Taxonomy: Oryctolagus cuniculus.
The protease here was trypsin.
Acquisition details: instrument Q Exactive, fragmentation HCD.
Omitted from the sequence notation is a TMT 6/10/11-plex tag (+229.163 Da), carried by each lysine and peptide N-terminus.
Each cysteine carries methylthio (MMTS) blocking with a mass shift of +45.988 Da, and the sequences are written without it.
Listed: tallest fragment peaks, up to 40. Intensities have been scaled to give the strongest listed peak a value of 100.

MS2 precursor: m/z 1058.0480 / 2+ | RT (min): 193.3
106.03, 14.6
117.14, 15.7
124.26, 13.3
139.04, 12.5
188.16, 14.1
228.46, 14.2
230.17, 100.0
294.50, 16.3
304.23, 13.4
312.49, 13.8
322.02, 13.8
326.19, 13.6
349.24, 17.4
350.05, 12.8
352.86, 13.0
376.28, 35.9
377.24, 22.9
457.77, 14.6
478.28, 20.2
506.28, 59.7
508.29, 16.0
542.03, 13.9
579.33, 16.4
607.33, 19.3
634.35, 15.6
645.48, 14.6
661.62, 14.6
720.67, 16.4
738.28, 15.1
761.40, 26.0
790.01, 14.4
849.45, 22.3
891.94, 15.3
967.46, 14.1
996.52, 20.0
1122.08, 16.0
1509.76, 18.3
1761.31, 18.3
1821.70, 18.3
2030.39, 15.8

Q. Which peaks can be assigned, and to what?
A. 230.17: whole tag, 349.24: a1, 376.28: y1, 377.24: b1, 478.28: a2, 506.28: b2, 579.33: a3, 607.33: b3, 634.35: y3, 761.40: b5, 849.45: y5, 996.52: y6

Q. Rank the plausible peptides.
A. FETPGVMQFTNEEK
Posterior probability: 99%